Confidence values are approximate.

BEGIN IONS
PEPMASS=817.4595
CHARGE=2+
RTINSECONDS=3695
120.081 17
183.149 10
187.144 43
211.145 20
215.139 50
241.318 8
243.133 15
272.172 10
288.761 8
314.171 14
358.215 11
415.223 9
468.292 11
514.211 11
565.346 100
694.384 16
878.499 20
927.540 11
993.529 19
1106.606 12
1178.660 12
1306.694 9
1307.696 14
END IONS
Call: TLLEAIDAIEPPVRP
How sure: toss-up, 50%
Lower-ranked matches: TLIEAIDAIEPPVRP (toss-up, 50%)
I/L variants: identical fragment masses.
Peak annotations (first sequence): a2 = 187.144 | b2 = 215.139 | internal-LE = 243.133 | y2 = 272.172 | internal-LEA = 314.171 | y4 = 468.292 | y5 = 565.346 | y6 = 694.384 | y8 = 878.499 | y9 = 993.529 | y10 = 1106.606 | y12 = 1306.694 | y12 M+1 = 1307.696

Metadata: Experimental condition: material: conidial surface peptides (trypsin shaving); medium: potato dextrose agar. enzyme=trypsin. Spectra from Q Exactive HF.